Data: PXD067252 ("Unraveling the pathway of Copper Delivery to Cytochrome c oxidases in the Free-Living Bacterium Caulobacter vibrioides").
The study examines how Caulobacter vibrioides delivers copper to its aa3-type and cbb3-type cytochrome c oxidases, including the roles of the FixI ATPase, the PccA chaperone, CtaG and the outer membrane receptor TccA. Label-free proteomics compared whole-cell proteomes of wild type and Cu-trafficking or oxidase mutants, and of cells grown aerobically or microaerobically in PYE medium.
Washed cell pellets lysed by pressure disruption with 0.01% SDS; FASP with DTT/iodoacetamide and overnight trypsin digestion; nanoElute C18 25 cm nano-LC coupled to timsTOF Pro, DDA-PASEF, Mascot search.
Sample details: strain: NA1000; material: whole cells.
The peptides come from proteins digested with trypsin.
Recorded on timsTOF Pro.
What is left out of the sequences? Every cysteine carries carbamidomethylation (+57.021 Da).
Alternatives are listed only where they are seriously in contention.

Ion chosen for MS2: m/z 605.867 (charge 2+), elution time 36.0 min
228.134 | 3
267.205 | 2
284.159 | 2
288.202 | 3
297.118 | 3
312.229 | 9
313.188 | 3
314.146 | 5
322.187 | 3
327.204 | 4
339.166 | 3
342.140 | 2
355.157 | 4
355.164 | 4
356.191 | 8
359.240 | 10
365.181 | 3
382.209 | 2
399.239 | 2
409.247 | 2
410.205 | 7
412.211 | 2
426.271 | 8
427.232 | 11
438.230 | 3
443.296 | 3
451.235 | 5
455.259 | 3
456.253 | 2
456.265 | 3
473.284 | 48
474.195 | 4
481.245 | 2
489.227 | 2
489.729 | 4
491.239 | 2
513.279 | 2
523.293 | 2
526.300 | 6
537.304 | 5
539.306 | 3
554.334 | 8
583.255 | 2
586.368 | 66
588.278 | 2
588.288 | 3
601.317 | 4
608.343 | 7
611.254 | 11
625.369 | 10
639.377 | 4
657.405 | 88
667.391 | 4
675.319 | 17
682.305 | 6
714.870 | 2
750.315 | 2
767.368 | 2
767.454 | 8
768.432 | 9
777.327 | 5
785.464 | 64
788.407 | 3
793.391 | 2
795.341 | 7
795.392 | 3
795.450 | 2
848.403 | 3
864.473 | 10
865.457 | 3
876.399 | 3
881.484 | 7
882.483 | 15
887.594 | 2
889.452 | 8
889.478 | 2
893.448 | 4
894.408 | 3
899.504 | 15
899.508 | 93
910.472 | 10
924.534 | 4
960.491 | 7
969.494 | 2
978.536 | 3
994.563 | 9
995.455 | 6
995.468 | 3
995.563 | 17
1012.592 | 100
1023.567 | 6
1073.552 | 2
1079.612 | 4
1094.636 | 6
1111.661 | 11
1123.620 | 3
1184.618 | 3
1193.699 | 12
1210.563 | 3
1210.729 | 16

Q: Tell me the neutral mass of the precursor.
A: 1209.719 Da, which is the difference m/z − 1.00728 multiplied by 2.

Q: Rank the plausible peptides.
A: VVINQAINALR
Estimated probability: 0.99
Alternatives: none in contention

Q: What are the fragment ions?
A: y9 (1012.592), y6 (657.405), y5 (586.368), y7 (785.464), y4 (473.284), y9-NH3 (995.563), p (1210.729), y8-NH3 (882.483), y8 (899.504), internal INQA (427.232), y10 (1111.661), b6 (625.369), y3 (359.240), y7-NH3 (768.432), b3 (312.229), internal INQ (356.191), b5 (554.334), b4 (426.271), b6-NH3 (608.343), y10-NH3 (1094.636), b5-NH3 (537.304), internal NQA (314.146), internal VIN (327.204), internal IN (228.134), internal VINQ (455.259), internal QAI (313.188), y2 (288.202), b4-NH3 (409.247), y4-NH3 (456.253)

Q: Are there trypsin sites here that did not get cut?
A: None were missed.

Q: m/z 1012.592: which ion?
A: The identity of the m/z 1012.592 peak is y9: the last 9 residues (INQAINALR), charge 1+.

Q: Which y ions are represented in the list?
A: y2, y3, y4, y5, y6, y7, y8, y9 and y10.

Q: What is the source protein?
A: Cystine-binding protein (CCNA_01508, A0A0H3C890), residues 232 to 242.